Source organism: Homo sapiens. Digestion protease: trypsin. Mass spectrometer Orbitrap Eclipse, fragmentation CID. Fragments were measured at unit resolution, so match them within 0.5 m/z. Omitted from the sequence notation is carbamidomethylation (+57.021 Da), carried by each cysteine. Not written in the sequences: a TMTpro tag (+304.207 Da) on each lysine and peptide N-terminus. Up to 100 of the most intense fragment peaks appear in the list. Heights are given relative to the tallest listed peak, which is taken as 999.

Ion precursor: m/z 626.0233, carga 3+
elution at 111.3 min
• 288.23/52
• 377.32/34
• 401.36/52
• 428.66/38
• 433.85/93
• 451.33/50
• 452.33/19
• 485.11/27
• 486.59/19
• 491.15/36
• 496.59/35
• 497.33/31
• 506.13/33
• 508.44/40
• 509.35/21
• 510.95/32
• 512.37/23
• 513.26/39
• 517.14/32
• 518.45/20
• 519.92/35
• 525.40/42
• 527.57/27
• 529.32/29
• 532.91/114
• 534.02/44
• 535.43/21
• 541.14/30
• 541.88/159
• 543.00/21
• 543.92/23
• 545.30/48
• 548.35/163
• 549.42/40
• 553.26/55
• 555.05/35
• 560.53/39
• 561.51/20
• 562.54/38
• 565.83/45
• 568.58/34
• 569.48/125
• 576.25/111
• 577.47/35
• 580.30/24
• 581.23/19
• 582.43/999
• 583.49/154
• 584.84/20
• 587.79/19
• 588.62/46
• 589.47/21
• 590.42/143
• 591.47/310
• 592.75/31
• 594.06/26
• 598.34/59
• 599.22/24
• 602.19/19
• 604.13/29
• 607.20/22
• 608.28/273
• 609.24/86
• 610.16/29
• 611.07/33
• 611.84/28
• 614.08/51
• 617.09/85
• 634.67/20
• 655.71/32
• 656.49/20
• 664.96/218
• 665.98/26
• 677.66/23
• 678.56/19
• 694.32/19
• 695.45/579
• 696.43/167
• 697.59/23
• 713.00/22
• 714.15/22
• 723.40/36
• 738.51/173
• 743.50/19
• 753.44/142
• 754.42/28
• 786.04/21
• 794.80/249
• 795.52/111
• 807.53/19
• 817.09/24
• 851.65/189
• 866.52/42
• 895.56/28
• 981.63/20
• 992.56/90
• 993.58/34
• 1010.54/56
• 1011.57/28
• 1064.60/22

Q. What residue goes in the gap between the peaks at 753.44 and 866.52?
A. Here the gap is 113.08, a match for leucine or isoleucine (L/I) with its residue mass of 113.08.

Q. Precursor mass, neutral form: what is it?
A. The calculation (m/z − 1.00728) × 3 returns 1875.048 Da.

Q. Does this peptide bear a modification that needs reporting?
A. No reportable modification.

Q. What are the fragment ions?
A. 288.23 -> y2 +LR; 401.36 -> y3 +I; 548.35 -> y4 +F; 695.45 -> y5 +F; 895.56 -> y7 +TV; 1010.54 -> y8 +D; 590.42 -> b3 +GVE; 753.44 -> b4 +Y; 866.52 -> b5 +L; 433.85 -> b5++; 981.63 -> b6 +D; 541.88 -> b7++ +T; 591.47 -> b8++ +V; 664.96 -> b9++ +F; 738.51 -> b10++ +F; 794.80 -> b11++ +I; 851.65 -> b12++ +L; 992.56 -> y8-H2O; 532.91 -> b7-H2O++; 582.43 -> b8-H2O++; 549.42 -> y4 isotope; 696.43 -> y5 isotope; 754.42 -> b4 isotope; 1011.57 -> y8 isotope

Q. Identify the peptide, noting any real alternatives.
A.
#1 GVEYLDTVFFILR 0.99

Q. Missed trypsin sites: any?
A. None.

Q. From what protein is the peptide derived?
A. Very long chain fatty acid elongase 4 (ELOVL4, Q9GZR5), residues 136 to 148.